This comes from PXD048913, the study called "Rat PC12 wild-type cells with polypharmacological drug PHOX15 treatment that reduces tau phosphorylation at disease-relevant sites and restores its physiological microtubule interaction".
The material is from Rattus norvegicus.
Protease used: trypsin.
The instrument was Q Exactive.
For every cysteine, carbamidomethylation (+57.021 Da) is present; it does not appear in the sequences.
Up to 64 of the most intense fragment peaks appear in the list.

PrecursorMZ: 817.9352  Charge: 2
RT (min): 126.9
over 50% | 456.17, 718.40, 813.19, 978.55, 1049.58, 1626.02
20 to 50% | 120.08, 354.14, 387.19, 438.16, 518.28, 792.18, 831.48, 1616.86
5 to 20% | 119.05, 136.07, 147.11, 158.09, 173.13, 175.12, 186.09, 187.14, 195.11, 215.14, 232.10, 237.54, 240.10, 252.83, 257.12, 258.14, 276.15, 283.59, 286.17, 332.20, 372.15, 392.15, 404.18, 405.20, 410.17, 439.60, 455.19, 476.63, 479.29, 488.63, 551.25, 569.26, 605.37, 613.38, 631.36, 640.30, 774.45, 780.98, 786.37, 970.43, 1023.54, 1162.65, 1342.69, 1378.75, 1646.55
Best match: QGADTLAFISLLEEK, 0.99
Chemical formula: C73H119N17O25
Theoretical neutral mass: 1633.8563 Da
Precursor mass error: -0.3 ppm
Explained intensity: 58%
Cleavages seen: 12 of 14
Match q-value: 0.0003
Fragment annotation:
120.08	Imm-F
147.11	y1
158.09	a2
186.09	b2
187.14	int(TL-CO)
215.14	int(TL)
240.10	b3-NH3
257.12	b3
258.14	y2-H2O
276.15	y2
286.17	int(TLA)
332.20	int(LAF)
354.14	b4-H2O
372.15	b4
387.19	y3-H2O
405.20	y3
455.19	b5-H2O
456.17	b5-NH3
518.28	y4
631.36	y5
640.30	b7-NH3
718.40	y6
786.37	b8-H2O
831.48	y7
978.55	y8
1049.58	y9
1342.69	b13-NH3
1378.75	y12